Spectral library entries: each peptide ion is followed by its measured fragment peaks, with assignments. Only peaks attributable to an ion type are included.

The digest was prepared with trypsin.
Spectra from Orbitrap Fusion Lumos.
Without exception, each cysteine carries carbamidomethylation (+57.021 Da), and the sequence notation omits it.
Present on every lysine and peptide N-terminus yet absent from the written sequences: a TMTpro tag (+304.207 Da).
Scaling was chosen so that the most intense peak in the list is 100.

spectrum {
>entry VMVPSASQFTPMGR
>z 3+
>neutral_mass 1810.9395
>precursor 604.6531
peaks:
167.081 : 10 (int(PS-H2O))
185.092 : 7 (int(PS))
201.106 : 2 (int(PM-CO))
216.098 : 5 (int(SQ))
229.100 : 3 (int(PM))
230.620 : 4 (y4++)
232.140 : 3 (y2+)
238.119 : 10 (int(PSA-H2O))
256.129 : 6 (int(PSA))
305.215 : 5 (cleaved tag)
343.162 : 4 (int(PSAS))
363.181 : 3 (y3+)
376.287 : 6 (a1+)
404.282 : 35 (b1+)
409.703 : 4 (y7-H2O++)
443.206 : 12 (y4-NH3+)
460.233 : 41 (y4+)
507.328 : 3 (a2+)
535.323 : 81 (b2+)
561.280 : 26 (y5+)
580.774 : 3 (y11-H2O++)
589.785 : 3 (y11++)
606.397 : 12 (a3+)
634.391 : 100 (b3+)
690.338 : 4 (y6-H2O+)
708.348 : 50 (y6+)
800.464 : 10 (b5-H2O+)
818.394 : 2 (y7-H2O+)
818.480 : 7 (b5+)
819.382 : 7 (y7-NH3+)
836.405 : 11 (y7+)
871.500 : 3 (b6-H2O+)
889.513 : 4 (b6+)
905.429 : 3 (y8-H2O+)
923.438 : 19 (y8+)
958.535 : 4 (b7-H2O+)
994.473 : 10 (y9+)
1063.499 : 3 (y10-H2O+)
1081.507 : 11 (y10+)
1160.549 : 3 (y11-H2O+)
1178.562 : 10 (y11+)
}
Posterior probability: 99%

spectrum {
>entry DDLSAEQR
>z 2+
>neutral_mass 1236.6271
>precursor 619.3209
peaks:
175.119 : 42 (y1+)
286.150 : 17 (y2-NH3+)
303.177 : 100 (y2+)
316.152 : 8 (int(DLS))
420.240 : 14 (b1+)
503.257 : 9 (y4+)
535.269 : 44 (b2+)
590.287 : 8 (y5+)
648.352 : 17 (b3+)
703.372 : 70 (y6+)
717.374 : 9 (b4-H2O+)
735.383 : 21 (b4+)
806.420 : 15 (b5+)
818.400 : 49 (y7+)
935.461 : 23 (b6+)
}
Posterior probability: 99%

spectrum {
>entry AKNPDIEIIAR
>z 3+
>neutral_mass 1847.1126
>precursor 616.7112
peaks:
175.118 : 42 (y1+)
229.128 : 7 (y2-NH3+)
246.155 : 12 (y2+)
305.213 : 19 (cleaved tag)
342.213 : 8 (y3-NH3+)
348.255 : 10 (a1+)
356.215 : 6 (int(IEI))
359.238 : 11 (y3+)
376.250 : 24 (b1+)
404.780 : 15 (b2++)
461.801 : 58 (b3++)
472.322 : 41 (y4+)
567.840 : 75 (b5++)
568.293 : 6 (int(PDIEI))
624.383 : 24 (b6++)
688.903 : 77 (b7++)
689.405 : 79 (b7++ 13C)
714.448 : 100 (y6+)
736.939 : 11 (y10++)
737.438 : 18 (y10++ 13C)
745.448 : 29 (b8++)
926.528 : 47 (y8+)
1023.543 : 7 (y9-NH3+)
1040.577 : 22 (y9+)
}
Posterior probability: 99%